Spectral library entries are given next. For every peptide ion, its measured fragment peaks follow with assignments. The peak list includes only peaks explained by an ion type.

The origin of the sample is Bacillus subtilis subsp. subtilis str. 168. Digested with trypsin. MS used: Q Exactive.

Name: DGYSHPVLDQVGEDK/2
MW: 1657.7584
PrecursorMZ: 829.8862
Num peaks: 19
110.07 44 imm H
129.10 16 y(1)-H2O
130.09 11 y(1)-NH3
136.08 29 imm Y
147.11 20 y(1)
197.10 7 internal SH-CO
225.10 11 internal SH
244.09 4 internal DQ
262.14 28 y(2)
448.20 15 y(4)
532.22 36 a(5)
542.20 16 b(5)-H2O
547.27 5 y(5)
560.21 20 b(5)
675.33 11 y(6)
903.44 6 y(8)
984.45 8 b(9)
1099.56 100 y(10)
1112.49 10 b(10)
Estimated confidence: 99%